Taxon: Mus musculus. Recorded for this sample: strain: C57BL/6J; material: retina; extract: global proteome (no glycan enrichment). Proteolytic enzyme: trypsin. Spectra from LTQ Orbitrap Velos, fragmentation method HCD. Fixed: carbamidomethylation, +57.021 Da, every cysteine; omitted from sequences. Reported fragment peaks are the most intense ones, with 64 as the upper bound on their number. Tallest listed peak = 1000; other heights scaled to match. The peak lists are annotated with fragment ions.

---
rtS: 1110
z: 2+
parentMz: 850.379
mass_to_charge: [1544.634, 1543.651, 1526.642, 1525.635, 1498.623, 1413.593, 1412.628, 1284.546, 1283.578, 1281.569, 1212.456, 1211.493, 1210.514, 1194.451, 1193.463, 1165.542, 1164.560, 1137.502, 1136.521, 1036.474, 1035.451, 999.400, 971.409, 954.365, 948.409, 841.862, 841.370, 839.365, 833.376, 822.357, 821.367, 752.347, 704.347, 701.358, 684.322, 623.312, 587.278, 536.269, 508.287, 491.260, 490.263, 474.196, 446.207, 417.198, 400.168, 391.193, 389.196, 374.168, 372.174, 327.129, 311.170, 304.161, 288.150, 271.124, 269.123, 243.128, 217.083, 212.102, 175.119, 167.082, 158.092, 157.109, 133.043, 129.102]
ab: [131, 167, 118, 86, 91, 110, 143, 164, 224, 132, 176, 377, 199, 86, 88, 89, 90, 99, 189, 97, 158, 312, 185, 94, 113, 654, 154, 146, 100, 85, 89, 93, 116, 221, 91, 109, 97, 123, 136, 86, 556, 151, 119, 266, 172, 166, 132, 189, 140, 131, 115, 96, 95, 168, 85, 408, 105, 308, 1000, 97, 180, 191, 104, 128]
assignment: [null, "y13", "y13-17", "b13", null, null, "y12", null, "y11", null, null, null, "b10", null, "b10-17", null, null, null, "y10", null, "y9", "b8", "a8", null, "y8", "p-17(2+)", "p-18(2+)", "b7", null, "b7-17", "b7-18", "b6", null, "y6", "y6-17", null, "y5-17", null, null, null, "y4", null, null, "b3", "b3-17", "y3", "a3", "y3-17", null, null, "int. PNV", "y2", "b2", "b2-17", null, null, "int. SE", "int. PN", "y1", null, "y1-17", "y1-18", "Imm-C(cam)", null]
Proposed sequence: RMEFTSSCPNVSER
Chance of being right: 0.99
Bonds covered: 12 of 13
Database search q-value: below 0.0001
Measured neutral mass: 1698.743 Da
Residues the ladder does not order: P9-N10